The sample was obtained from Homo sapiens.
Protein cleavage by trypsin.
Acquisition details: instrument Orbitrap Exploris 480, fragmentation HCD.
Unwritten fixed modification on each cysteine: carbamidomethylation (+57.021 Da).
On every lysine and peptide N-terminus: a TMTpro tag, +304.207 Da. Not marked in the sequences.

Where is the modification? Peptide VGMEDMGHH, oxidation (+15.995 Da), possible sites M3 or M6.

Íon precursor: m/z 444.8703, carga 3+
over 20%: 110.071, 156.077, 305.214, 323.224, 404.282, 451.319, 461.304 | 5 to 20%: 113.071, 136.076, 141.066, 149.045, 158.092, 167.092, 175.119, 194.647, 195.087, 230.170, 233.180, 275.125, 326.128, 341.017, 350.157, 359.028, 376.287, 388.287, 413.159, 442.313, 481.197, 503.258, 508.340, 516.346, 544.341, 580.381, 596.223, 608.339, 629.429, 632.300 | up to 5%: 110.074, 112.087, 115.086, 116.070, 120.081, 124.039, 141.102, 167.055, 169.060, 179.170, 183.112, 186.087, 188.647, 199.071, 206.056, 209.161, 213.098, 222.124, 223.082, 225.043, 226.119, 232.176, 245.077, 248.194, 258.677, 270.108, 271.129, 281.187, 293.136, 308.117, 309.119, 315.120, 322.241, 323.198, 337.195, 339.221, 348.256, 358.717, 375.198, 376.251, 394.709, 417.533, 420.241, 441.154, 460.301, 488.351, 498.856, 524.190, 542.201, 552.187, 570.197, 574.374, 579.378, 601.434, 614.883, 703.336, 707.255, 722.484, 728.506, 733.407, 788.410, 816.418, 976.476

The location is M3: VGM[Oxidation]EDMGHH. The evidence from y4 at 481.197, y5 at 596.223 and b3 at 608.339 fits M3 and not M6.

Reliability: 0.99
Assigned peaks: immonium H 110.07 | b2 461.30 | y1 156.08 | cleaved tag 305.21 | b1 404.28 | a1 376.29 | b3 608.34 | y3 350.16 | y2-H2O 275.13 | y5 596.22 | int. MGH 326.13 | y4 481.20 | b3-CH4SO 544.34 | b5-CH4SO 788.41 | y6-H2O 707.26 | y2 293.14 | b7-CH4SO 976.48 | int. DMGH 441.15